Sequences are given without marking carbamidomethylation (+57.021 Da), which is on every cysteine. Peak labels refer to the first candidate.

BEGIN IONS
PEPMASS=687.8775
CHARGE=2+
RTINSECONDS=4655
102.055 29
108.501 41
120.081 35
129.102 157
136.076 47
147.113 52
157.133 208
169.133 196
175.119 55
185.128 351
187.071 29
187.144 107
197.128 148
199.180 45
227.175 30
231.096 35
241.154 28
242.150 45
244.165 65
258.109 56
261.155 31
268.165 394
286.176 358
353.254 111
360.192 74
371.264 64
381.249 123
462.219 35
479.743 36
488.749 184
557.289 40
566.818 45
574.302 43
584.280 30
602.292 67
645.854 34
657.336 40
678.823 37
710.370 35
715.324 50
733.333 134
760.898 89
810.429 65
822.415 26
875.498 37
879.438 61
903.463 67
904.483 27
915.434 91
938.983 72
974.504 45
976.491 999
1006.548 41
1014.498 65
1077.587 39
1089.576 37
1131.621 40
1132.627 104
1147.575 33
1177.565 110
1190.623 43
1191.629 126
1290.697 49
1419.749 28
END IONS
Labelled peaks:
- y10, 976.491
- b3-H2O, 268.165
- b3, 286.176
- b2, 185.128
- a2, 157.133
- y10(2+), 488.749
- y1-H2O, 129.102
- b4-H2O, 381.249
- y2, 244.165
- y9, 879.438
- y1, 147.113
- y12, 1190.623
- y6, 574.302
- y11, 1089.576
- y10-H2O(2+), 479.743
- immonium F, 120.081
- y8, 822.415
Proposed sequence: IATIPGTFGAAMPK
How sure: confident
Other candidates: none close
Modified residues: none
Calculated monoisotopic mass: 1373.7377 Da
Precursor error: +2.0 ppm
Explained intensity: 53%
Bond coverage: 8 of 13
Measured neutral mass: 1373.740 Da
Residues whose order the peaks leave open: I1-A2, T7-F8, G9-M12
Another precursor seems to contribute: IAAGEVTEVNAMTRPFLNK, 3+, precursor 687.70. Ions: y2 261.155, y8 1006.548, y9 1077.587, y10 1191.629, y11 1290.697, y12 1419.749

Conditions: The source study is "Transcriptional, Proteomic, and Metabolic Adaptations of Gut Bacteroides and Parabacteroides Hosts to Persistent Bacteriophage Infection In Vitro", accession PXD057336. Enzymatic digestion was performed using trypsin. Which instrument and fragmentation? Orbitrap Exploris 480 and HCD.